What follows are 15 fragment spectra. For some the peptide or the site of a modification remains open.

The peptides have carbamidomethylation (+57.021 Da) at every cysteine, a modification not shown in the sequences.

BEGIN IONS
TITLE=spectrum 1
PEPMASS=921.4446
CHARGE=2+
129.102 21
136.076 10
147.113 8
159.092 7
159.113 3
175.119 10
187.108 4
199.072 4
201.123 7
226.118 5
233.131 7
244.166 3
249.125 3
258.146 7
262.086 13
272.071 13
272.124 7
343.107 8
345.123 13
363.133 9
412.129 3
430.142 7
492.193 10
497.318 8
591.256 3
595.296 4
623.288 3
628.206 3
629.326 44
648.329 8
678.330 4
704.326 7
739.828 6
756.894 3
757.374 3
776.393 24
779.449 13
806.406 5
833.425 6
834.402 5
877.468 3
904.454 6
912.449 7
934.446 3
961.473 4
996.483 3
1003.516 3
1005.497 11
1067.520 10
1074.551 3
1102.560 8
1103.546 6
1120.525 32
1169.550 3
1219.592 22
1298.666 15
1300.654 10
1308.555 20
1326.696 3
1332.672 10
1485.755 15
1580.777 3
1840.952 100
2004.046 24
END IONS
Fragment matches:
- 147.113: y1 +K
- 629.326: y5
- 776.393: y6 +F
- 904.454: y7 +Q
- 1005.497: y8 +T
- 1120.525: y9 +D
- 1219.592: y10 +V
- 1332.672: y11 +L
- 1580.777: y13 +TF
- 262.086: b2 +TC
- 363.133: b3 +T
- 623.288: b5 +FL
- 129.102: y1-H2O
- 258.146: y2-NH3
- 345.123: b3-H2O
- 492.193: b4-H2O
Rank 1: TCTFLVDTQFPEQQK
Conf.: confident
Alternative assignments: none
Formula: C81H124N20O27S
Calculated mass: 1840.8666 Da
Matched intensity: 36%

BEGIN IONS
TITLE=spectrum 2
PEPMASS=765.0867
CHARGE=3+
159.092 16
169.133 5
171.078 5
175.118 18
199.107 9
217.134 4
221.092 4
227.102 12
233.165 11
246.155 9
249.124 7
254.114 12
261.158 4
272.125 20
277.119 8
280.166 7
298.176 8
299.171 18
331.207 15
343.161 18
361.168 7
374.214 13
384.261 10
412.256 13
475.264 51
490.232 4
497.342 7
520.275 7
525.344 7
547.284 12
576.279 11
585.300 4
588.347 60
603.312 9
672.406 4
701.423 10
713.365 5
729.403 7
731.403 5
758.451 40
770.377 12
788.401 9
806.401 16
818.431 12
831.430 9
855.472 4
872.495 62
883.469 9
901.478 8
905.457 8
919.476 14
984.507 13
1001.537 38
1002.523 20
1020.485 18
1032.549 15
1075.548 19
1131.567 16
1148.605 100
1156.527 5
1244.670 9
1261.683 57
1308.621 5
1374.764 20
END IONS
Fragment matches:
- 175.118: y1 +R
- 246.155: y2 +A
- 374.214: y3 +Q
- 475.264: y4 +T
- 588.347: y5 +L
- 701.423: y6 +L
- 758.451: y7 +G
- 872.495: y8 +N
- 1001.537: y9 +E
- 1148.605: y10 +F
- 1261.683: y11 +I
- 1374.764: y12 +I
- 361.168: b4
- 806.401: b9
- 919.476: b10 +L
- 855.472: y8-NH3
- 984.507: y9-NH3
- 1131.567: y10-NH3
- 1244.670: y11-NH3
- 171.078: b2-H2O
- 272.125: b3-H2O
- 343.161: b4-H2O
- 490.232: b5-H2O
- 603.312: b6-H2O
- 788.401: b9-H2O
- 901.478: b10-H2O
- 233.165: internal FL-CO
- 249.124: internal FE-CO
- 261.158: internal FL
- 277.119: internal FE
- 299.171: internal LGAG
Rank 1: STTAFLGAGLIIFENGLLTQAR
Conf.: confident
Alternative assignments: none
Formula: C104H169N27O31
Calculated mass: 2292.2478 Da
Matched intensity: 68%

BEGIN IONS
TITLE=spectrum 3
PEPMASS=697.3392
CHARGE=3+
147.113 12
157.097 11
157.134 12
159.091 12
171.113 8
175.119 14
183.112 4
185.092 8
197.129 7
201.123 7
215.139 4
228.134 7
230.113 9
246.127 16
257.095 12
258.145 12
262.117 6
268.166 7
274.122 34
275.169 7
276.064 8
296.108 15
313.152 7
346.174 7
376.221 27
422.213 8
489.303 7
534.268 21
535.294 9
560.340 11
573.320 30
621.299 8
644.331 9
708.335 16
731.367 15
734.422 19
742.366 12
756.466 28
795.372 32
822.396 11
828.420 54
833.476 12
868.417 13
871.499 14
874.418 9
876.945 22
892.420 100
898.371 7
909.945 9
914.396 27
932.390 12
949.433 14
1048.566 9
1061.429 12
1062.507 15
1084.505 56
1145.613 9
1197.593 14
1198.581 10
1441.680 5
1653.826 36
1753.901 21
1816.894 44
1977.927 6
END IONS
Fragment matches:
- 147.113: y1 +K
- 275.169: y2 +Q
- 376.221: y3 +T
- 489.303: y4 +I
- 560.340: y5 +A
- 756.466: y7 +PV
- 742.366: y13(2+)
- 1653.826: y15 +GL
- 1816.894: y16 +Y
- 274.122: b2 +LC
- 258.145: y2-NH3
- 246.127: a2
- 268.166: internal PVA
Rank 1: LCYGLDM[Oxidation]NHVDPVAITQK
Conf.: confident
Alternative assignments: none
Formula: C90H144N24O29S2
Calculated mass: 2088.9972 Da
Matched intensity: 24%

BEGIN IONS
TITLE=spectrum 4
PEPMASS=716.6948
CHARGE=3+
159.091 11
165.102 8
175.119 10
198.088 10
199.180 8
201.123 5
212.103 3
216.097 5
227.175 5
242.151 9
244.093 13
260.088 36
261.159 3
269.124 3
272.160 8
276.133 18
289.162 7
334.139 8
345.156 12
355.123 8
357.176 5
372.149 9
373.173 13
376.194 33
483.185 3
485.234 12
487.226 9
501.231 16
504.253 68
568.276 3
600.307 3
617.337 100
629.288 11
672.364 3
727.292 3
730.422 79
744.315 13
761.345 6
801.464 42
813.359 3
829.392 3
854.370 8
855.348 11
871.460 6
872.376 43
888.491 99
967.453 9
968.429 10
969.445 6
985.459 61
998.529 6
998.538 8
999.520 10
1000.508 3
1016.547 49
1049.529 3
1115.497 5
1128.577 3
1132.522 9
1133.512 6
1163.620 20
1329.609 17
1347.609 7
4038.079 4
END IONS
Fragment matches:
- 175.119: y1 +R
- 289.162: y2 +N
- 376.194: y3 +S
- 504.253: y4 +Q
- 617.337: y5 +L
- 730.422: y6 +L
- 801.464: y7 +A
- 888.491: y8 +S
- 1016.547: y9 +Q
- 1163.620: y10 +F
- 260.088: b3 +SGD
- 373.173: b4 +L
- 501.231: b5 +Q
- 629.288: b6 +Q
- 744.315: b7 +D
- 872.376: b8 +Q
- 985.459: b9 +I
- 1132.522: b10 +F
- 1347.609: b12 +QS
- 487.226: y4-NH3
- 600.307: y5-NH3
- 871.460: y8-NH3
- 998.538: y9-H2O
- 999.520: y9-NH3
- 727.292: b7-NH3
- 854.370: b8-H2O
- 855.348: b8-NH3
- 967.453: b9-H2O
- 968.429: b9-NH3
- 1115.497: b10-NH3
- 1329.609: b12-H2O
- 198.088: internal QS-H2O
- 199.180: internal LL-CO
- 216.097: internal QS
- 227.175: internal LL
- 242.151: internal LQ
- 244.093: internal QD
- 261.159: internal IF
- 272.160: internal SAL
- 276.133: internal FQ
- 357.176: internal DLQ
- 372.149: internal QQD
- 485.234: internal DLQQ
Rank 1: SGDLQQDQIFQSALLQSNR
Conf.: confident
Alternative assignments: none
Formula: C90H146N28O33
Calculated mass: 2147.0607 Da
Matched intensity: 89%

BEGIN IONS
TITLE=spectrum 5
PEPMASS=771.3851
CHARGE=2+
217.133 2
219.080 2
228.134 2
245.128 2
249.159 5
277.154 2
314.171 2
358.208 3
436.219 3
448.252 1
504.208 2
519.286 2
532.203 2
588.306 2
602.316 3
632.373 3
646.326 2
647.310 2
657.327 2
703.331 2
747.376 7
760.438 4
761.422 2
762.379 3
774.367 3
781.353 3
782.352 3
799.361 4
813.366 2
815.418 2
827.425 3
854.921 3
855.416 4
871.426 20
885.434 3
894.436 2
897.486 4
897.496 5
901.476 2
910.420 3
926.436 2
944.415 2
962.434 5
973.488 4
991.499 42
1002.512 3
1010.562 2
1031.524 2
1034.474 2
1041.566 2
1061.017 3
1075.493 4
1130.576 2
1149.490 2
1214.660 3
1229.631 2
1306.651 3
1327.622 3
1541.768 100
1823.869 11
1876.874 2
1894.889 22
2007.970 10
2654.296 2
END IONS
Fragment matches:
- 448.252: y4
- 519.286: y5 +A
- 632.373: y6 +L
- 760.438: y7 +Q
- 897.486: y8 +H
- 1010.562: y9 +L
- 1214.660: y11 +GF
- 532.203: b5
- 782.352: b7 +LH
- 910.420: b8 +Q
- 504.208: a5
- 762.379: precursor-H2O(2+)
- 1541.768: precursor
Rank 1: [Gln->pyro-Glu]-QTDGFLHQLASSVR
Conf.: fairly confident
Alternative assignments: none
Formula: C67H104N20O22
Calculated mass: 1540.7634 Da
Matched intensity: 37%

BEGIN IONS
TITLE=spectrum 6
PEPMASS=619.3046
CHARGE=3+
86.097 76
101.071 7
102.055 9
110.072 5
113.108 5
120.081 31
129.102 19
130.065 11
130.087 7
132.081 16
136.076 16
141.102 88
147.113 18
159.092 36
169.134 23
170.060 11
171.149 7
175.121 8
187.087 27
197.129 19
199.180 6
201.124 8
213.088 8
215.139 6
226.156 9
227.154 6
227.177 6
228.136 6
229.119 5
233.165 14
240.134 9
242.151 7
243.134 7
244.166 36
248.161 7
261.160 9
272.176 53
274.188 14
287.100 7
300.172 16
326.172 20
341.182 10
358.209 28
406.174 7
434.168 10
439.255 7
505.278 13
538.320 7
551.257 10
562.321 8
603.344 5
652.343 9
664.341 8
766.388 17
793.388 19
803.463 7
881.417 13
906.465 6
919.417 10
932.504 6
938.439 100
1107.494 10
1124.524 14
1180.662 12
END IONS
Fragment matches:
- 147.113: y1 +K
- 1107.494: y10
- 242.151: b2 +LQ
- 129.102: y1-H2O
- 130.087: y1-NH3
- 86.097: imm. L/I
- 101.071: imm. Q
- 110.072: imm. H
- 120.081: imm. F
- 159.092: imm. W
Rank 1: LQVHPSSVSGPFDDGWK
Conf.: tentative
Alternative assignments: none

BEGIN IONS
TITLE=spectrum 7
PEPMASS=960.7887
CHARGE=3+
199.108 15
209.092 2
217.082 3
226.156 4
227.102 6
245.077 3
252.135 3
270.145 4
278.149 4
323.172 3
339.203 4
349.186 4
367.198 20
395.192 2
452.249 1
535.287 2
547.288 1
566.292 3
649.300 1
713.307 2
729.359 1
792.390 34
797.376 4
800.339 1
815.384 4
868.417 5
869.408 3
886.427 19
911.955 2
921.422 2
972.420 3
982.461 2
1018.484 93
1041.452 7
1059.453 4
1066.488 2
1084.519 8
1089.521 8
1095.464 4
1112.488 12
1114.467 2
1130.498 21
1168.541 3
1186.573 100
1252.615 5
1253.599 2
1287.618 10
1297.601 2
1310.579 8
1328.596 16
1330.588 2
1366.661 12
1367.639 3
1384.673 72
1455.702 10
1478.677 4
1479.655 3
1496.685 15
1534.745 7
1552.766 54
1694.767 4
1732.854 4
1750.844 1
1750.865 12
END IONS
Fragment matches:
- 452.249: y4
- 566.292: y5 +N
- 792.390: y7 +PE
- 921.422: y8 +E
- 1018.484: y9 +P
- 1089.521: y10 +A
- 1186.573: y11 +P
- 1287.618: y12 +T
- 1384.673: y13 +P
- 1455.702: y14 +A
- 1552.766: y15 +P
- 1750.865: y17 +PT
- 1084.519: y22(2+)
- 245.077: b2 +DE
- 713.307: b6
- 800.339: b7 +S
- 972.420: b9 +TA
- 1059.453: b10 +S
- 1130.498: b11 +A
- 1328.596: b13 +PT
- 1496.685: b15 +PA
- 797.376: b16(2+) +P
- 1694.767: b17 +T
- 1367.639: b27(2+)
- 1366.661: y13-H2O
- 1534.745: y15-H2O
- 1732.854: y17-H2O
- 227.102: b4-NH3(2+)
- 1041.452: b10-H2O
- 1112.488: b11-H2O
- 1310.579: b13-H2O
- 1478.677: b15-H2O
- 1479.655: b15-NH3
- 217.082: a2
- 199.108: internal PT
- 226.156: internal PK
- 252.135: internal APT-H2O
- 270.145: internal APT
- 367.198: internal APTP
- 395.192: internal PAPE
- 535.287: internal PAPTPA
Rank 1: DEPKNESTASAPTPAPTPAPEPENTGFK
Conf.: confident
Alternative assignments: none
Formula: C124H190N32O47
Calculated mass: 2879.3461 Da
Matched intensity: 88%

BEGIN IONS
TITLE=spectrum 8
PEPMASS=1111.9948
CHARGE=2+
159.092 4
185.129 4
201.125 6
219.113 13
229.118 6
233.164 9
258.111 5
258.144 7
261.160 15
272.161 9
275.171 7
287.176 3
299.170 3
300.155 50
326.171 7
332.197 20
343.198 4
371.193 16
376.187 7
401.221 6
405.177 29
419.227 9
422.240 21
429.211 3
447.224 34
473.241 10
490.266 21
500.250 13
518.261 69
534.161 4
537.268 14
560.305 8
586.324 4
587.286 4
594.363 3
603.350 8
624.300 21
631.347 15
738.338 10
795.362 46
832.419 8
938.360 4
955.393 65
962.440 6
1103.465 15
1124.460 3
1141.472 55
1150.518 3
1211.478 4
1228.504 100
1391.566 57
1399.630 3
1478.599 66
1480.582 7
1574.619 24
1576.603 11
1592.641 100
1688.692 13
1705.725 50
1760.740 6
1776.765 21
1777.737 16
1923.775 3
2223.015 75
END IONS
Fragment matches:
- 275.171: y2 +QK
- 422.240: y3 +F
- 537.268: y4 +D
- 624.300: y5 +S
- 738.338: y6 +N
- 795.362: y7 +G
- 955.393: y8 +C
- 1141.472: y9 +W
- 1228.504: y10 +S
- 1391.566: y11 +Y
- 1478.599: y12 +S
- 1592.641: y13 +N
- 1705.725: y14 +L
- 1776.765: y15 +A
- 300.155: b3 +ADI
- 447.224: b4 +F
- 518.261: b5 +A
- 631.347: b6 +L
- 832.419: b8 +NS
- 258.144: y2-NH3
- 938.360: y8-NH3
- 1211.478: y10-NH3
- 1574.619: y13-H2O
- 1688.692: y14-NH3
- 429.211: b4-H2O
- 500.250: b5-H2O
- 272.161: a3
- 419.227: a4
- 490.266: a5
- 603.350: a6
- 185.129: internal AL
- 201.125: internal DI-CO
- 219.113: internal FA
- 229.118: internal DI
- 233.164: internal IF-CO
- 261.160: internal IF
- 299.170: internal ALN
- 332.197: internal IFA
- 376.187: internal DIF
- 159.092: imm. W
Rank 1: ADIFALNSYSWCGNSDFQK
Conf.: confident
Alternative assignments: none
Formula: C99H139N25O32S
Calculated mass: 2221.9739 Da
Matched intensity: 80%

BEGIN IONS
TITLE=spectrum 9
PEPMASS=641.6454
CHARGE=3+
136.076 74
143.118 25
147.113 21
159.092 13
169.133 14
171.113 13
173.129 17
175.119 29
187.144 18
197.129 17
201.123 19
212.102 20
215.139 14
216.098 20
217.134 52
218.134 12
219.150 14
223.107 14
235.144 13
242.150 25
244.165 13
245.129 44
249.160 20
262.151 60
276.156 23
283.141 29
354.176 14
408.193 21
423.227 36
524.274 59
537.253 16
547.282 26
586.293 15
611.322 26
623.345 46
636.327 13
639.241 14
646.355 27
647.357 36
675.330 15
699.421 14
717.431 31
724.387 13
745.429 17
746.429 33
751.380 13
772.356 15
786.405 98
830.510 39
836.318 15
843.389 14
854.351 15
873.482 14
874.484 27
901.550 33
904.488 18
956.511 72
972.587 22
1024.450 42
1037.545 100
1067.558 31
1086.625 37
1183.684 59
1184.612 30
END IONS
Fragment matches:
- 147.113: y1 +K
- 276.156: y2 +E
- 423.227: y3 +F
- 524.274: y4 +T
- 623.345: y5 +V
- 786.405: y6 +Y
- 956.511: y8 +GI
- 216.098: b2 +SQ
- 639.241: b6
- 854.351: b8 +QS
- 1024.450: b10 +LG
- 836.318: b8-H2O
- 136.076: imm. Y
Rank 1: SQDGHNQSLGIYVTFEK
Conf.: confident
Alternative assignments: none
Formula: C84H127N23O29
Calculated mass: 1921.9170 Da
Matched intensity: 30%

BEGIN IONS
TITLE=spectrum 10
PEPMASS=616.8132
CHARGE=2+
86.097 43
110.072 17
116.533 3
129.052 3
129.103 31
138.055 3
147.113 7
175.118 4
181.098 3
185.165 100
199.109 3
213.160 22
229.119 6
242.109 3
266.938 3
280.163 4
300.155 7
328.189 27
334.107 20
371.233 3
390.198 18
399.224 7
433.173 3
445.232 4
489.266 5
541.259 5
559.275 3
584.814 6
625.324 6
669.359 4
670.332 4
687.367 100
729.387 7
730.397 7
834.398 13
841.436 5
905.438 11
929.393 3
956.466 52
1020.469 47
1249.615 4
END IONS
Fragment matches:
- 147.113: y1 +K
- 390.198: y3 +NE
- 489.266: y4 +V
- 687.367: y6 +PT
- 834.398: y7 +M[Oxidation]
- 905.438: y8 +A
- 1020.469: y9 +D
- 213.160: b2 +VI
- 328.189: b3 +D
- 399.224: b4 +A
- 129.103: y1-H2O
- 669.359: y6-H2O
- 670.332: y6-NH3
- 841.436: y8-CH4SO
- 956.466: y9-CH4SO
- 185.165: a2
- 584.814: precursor-CH4SO(2+)
- 181.098: internal PT-H2O
- 199.109: internal PT
- 229.119: internal ID
- 300.155: internal IDA
- 334.107: internal DAM[Oxidation]
- 541.259: internal PTVNE
- 86.097: imm. L/I
Rank 1: VIDAM[Oxidation]PTVNEK
Conf.: confident
Alternative assignments: none
Formula: C52H89N13O19S
Calculated mass: 1231.6118 Da
Matched intensity: 87%

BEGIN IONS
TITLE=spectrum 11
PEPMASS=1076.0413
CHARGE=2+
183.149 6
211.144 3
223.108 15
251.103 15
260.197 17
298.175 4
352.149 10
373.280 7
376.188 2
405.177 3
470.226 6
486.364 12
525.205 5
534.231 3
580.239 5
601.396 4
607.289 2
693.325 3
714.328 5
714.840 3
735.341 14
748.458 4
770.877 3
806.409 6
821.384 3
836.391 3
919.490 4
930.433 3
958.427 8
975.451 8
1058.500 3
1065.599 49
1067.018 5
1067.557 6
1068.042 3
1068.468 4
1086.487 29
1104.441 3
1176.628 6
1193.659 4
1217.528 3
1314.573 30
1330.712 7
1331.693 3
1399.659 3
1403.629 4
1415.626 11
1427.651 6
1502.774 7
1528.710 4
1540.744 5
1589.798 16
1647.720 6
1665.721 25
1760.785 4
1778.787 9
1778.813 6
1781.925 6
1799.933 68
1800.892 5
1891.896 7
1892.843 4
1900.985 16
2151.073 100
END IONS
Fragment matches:
- 260.197: y2 +IK
- 373.280: y3 +L
- 486.364: y4 +L
- 601.396: y5 +D
- 748.458: y6 +F
- 1065.599: y9 +PGY
- 1193.659: y10 +Q
- 1330.712: y11 +H
- 1502.774: y13 +GD
- 1589.798: y14 +S
- 1799.933: y16 +PI
- 1900.985: y17 +T
- 251.103: b2 +SY
- 352.149: b3 +T
- 958.427: b9
- 1086.487: b10 +Q
- 1403.629: b13 +PGY
- 1665.721: b15 +FD
- 1778.813: b16 +L
- 1891.896: b17 +L
- 1176.628: y10-NH3
- 1781.925: y16-H2O
- 1068.468: b10-H2O
- 1647.720: b15-H2O
- 1760.785: b16-H2O
- 223.108: a2
- 930.433: a9
- 2151.073: precursor
- 183.149: internal PI-CO
- 211.144: internal PI
- 298.175: internal PIS
- 376.188: internal FDL
- 470.226: internal PISGD
- 580.239: internal PGYFD
- 693.325: internal PGYFDL
Rank 1: SYTPISGDHQPGYFDLLIK
Conf.: confident
Alternative assignments: none
Formula: C100H147N23O30
Calculated mass: 2150.0684 Da
Matched intensity: 75%

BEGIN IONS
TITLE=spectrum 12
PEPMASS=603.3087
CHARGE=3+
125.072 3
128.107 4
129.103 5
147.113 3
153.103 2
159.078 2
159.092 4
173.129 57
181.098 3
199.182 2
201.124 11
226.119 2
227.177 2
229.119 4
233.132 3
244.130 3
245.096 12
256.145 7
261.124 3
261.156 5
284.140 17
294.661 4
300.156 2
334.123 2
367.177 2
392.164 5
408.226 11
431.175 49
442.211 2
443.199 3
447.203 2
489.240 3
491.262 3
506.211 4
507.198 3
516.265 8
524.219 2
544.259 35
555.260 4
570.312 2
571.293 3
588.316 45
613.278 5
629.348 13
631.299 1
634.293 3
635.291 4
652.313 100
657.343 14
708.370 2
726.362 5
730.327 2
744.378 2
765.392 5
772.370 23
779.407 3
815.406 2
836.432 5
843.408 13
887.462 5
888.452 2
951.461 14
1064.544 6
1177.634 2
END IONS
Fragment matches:
- 147.113: y1 +K
- 261.156: y2 +N
- 408.226: y3 +F
- 555.260: y4 +M[Oxidation]
- 652.313: y5 +P
- 765.392: y6 +L
- 836.432: y7 +A
- 951.461: y8 +D
- 1064.544: y9 +I
- 1177.634: y10 +I
- 201.124: b2 +SI
- 631.299: b5 +PWM[Oxidation]
- 744.378: b6 +I
- 129.103: y1-H2O
- 244.130: y2-NH3
- 491.262: y4-CH4SO
- 588.316: y5-CH4SO
- 635.291: y5-NH3
- 887.462: y8-CH4SO
- 613.278: b5-H2O
- 726.362: b6-H2O
- 173.129: a2
- 199.182: internal II-CO
- 227.177: internal II
- 229.119: internal ID
- 245.096: internal PM[Oxidation]
- 256.145: internal PW-CO
- 284.140: internal PW
- 300.156: internal IDA
- 334.123: internal WM[Oxidation]
- 392.164: internal PM[Oxidation]F
- 431.175: internal PWM[Oxidation]
- 447.203: internal WM[Oxidation]I
- 489.240: internal M[Oxidation]IID
- 506.211: internal PM[Oxidation]FN
- 544.259: internal IPWM[Oxidation]
- 657.343: internal PWM[Oxidation]II
- 772.370: internal PWM[Oxidation]IID
- 159.092: imm. W
Rank 1: SIPWM[Oxidation]IIDALPM[Oxidation]FNK
Conf.: confident
Alternative assignments: none
Formula: C84H130N18O22S2
Calculated mass: 1806.9049 Da
Matched intensity: 84%

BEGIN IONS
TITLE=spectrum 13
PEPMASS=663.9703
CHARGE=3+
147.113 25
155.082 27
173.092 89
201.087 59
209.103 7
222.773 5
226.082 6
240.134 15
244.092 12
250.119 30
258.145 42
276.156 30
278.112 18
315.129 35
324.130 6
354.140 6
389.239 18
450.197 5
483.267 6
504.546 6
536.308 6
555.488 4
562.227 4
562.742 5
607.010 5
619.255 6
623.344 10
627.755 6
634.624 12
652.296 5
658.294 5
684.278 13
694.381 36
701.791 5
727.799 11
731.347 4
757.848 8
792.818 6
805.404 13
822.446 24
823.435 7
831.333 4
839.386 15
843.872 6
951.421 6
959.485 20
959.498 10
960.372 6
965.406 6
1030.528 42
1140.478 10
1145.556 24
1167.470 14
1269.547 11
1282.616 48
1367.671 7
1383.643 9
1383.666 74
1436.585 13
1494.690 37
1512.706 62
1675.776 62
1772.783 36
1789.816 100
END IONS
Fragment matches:
- 147.113: y1 +K
- 276.156: y2 +E
- 389.239: y3 +I
- 536.308: y4 +F
- 623.344: y5 +S
- 694.381: y6 +A
- 822.446: y7 +Q
- 959.498: y8 +H
- 1030.528: y9 +A
- 1145.556: y10 +D
- 1282.616: y11 +H
- 1383.666: y12 +T
- 1512.706: y13 +E
- 1675.776: y14 +Y
- 1789.816: y15 +N
- 201.087: b2 +AE
- 315.129: b3 +N
- 960.372: b8
- 684.278: b12(2+)
- 727.799: b13(2+) +S
- 258.145: y2-H2O
- 805.404: y7-NH3
- 1494.690: y13-H2O
- 1772.783: y15-NH3
- 951.421: y16-NH3(2+)
- 1436.585: b13-H2O
- 792.818: b14-NH3(2+)
- 173.092: a2
- 658.294: precursor-NH3(3+)
- 209.103: internal AH
- 226.082: internal EN-H2O
- 244.092: internal EN
- 250.119: internal NY-CO
- 278.112: internal NY
- 324.130: internal HDA
- 354.140: internal THD
Rank 1: AENYETHDAHQASFIEK
Conf.: confident
Alternative assignments: none
Formula: C86H124N24O31
Calculated mass: 1988.8864 Da
Matched intensity: 81%

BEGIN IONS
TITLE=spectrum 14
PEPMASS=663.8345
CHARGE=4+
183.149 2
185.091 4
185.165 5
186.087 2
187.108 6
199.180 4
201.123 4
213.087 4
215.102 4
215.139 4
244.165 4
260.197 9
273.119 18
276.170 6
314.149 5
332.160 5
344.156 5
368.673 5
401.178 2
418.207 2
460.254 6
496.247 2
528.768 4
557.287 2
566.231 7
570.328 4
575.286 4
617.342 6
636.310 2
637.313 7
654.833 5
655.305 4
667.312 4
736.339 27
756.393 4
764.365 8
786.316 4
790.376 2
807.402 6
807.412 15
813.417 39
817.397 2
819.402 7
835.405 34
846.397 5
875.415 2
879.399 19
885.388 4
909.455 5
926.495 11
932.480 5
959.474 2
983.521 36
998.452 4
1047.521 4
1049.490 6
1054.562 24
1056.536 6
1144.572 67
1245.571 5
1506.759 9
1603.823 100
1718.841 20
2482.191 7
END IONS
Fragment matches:
- 260.197: y2 +IK
- 617.342: y5 +EEV
- 819.402: y7 +SD
- 932.480: y8 +L
- 1047.521: y9 +D
- 1144.572: y10 +P
- 1506.759: y13 +SFK
- 1603.823: y14 +P
- 1718.841: y15 +D
- 909.455: y16(2+) +V
- 2482.191: y22
- 736.339: b7
- 368.673: b7(2+)
- 835.405: b8 +V
- 418.207: b8(2+)
- 1049.490: b10 +VD
- 817.397: b8-H2O
- 807.412: a8
- 185.091: internal PS
- 186.087: internal GQ
- 187.108: internal VD-CO
- 201.123: internal LS
- 213.087: internal DP
- 215.102: internal VD
- 276.170: internal FK
- 314.149: internal PSF-H2O
- 332.160: internal PSF
- 460.254: internal PSFK
Rank 1: AVDQHGQVVDPSFKPDLSDEEVIK
Conf.: confident
Alternative assignments: none
Formula: C116H182N30O41
Calculated mass: 2651.3079 Da
Matched intensity: 58%

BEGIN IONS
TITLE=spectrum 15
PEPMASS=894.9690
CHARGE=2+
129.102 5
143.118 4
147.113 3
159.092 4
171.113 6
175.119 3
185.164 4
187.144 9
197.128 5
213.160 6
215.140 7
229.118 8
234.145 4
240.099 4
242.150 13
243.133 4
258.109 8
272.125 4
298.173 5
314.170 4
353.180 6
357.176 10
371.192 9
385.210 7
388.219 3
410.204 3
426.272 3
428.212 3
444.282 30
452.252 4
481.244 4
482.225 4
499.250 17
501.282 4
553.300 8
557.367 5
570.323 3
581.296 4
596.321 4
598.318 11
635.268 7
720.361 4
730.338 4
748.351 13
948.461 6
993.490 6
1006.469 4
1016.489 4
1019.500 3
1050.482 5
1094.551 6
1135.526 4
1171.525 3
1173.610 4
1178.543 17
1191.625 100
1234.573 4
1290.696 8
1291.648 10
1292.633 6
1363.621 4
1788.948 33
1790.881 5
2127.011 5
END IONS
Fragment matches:
- 147.113: y1 +K
- 234.145: y2 +S
- 444.282: y4 +PL
- 557.367: y5 +L
- 1191.625: y11
- 596.321: y11(2+)
- 1290.696: y12 +V
- 242.150: b3 +AAV
- 371.192: b4 +E
- 499.250: b5 +Q
- 598.318: b6 +V
- 129.102: y1-H2O
- 426.272: y4-H2O
- 1173.610: y11-H2O
- 353.180: b4-H2O
- 481.244: b5-H2O
- 482.225: b5-NH3
- 581.296: b6-NH3
- 570.323: a6
- 1788.948: precursor
- 143.118: internal AV-CO
- 171.113: internal AV
- 197.128: internal VP
- 215.140: internal EL-CO
- 229.118: internal VE
- 240.099: internal EQ-H2O
- 243.133: internal EL
- 258.109: internal EQ
- 357.176: internal VEQ
- 428.212: internal AVEQ
- 635.268: internal PTGSYE
Rank 1: AAVEQVPTGSYELPLSK
Conf.: confident
Alternative assignments: none
Formula: C80H129N19O27
Calculated mass: 1787.9305 Da
Matched intensity: 65%

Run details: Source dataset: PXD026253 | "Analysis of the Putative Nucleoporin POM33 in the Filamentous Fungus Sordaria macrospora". Organism: Sordaria macrospora. The protein sample was treated with trypsin for digestion. Acquisition instrument: Q Exactive HF. Where isotope peaks gave a fragment's charge, it was converted to its singly charged m/z.